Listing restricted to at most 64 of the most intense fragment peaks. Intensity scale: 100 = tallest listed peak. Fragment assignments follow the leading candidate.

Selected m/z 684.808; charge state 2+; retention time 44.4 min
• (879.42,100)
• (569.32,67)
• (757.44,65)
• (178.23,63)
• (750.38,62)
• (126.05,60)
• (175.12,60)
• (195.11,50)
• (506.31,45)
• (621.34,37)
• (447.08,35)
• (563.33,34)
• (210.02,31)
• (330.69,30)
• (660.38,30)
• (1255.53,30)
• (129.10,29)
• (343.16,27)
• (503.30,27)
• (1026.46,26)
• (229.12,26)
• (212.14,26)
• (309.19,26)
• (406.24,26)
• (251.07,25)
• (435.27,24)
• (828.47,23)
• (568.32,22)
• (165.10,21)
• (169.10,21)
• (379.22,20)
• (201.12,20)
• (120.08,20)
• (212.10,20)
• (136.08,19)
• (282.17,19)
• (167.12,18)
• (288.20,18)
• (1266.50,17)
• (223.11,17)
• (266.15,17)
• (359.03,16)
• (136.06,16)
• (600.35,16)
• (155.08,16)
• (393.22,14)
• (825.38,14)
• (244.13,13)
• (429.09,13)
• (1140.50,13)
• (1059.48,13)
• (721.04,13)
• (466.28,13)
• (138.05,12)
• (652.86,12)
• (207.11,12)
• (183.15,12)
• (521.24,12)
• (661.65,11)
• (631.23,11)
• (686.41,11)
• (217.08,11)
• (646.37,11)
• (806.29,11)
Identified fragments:
y7 879.42
y6 750.38
y1 175.12
y4 506.31
y5 621.34
y10 1255.53
b3 343.16
y8 1026.46
b2 229.12
y3 435.27
a2 201.12
immonium F 120.08
y2 288.20
y9 1140.50
First choice: IDNM[+15.9949]EEDAFLR [0.99]
PTMs: oxidation on M4
Elemental formula: C57H89N15O22S
Bonds covered: 10 of 10
Measured neutral mass: 1367.601 Da
Stretches of unproven order: none

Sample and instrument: Sample: Magallana hongkongensis. Sample details: material: larval shell; time: larva. Proteins were digested with trypsin. Fragment spectra were generated by HCD and measured on Orbitrap Fusion Lumos.